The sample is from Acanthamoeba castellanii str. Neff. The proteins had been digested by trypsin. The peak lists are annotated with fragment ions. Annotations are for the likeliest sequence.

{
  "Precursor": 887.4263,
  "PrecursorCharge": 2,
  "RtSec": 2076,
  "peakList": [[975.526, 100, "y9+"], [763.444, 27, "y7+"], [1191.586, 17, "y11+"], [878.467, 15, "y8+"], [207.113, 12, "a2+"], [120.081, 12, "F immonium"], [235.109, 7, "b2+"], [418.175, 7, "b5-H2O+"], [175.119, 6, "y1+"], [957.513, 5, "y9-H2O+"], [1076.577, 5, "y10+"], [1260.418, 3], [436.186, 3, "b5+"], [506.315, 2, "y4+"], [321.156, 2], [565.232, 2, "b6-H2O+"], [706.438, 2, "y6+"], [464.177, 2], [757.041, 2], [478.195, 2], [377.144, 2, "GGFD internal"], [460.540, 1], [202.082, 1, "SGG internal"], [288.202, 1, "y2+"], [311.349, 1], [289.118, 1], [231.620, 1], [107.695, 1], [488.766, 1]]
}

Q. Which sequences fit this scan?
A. SFSGGFDTPN[Deamidated]GSLFAIR, firm

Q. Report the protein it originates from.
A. Solute-binding protein family 3/N-terminal domain-containing protein (ACA1_217290, L8GSS5), residues 281 to 297 (shared; other genes: 1).

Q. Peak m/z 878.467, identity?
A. It is y8+ at m/z 878.467: the last 8 residues (NGSLFAIR), charge 1+.

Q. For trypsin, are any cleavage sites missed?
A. The peptide contains none.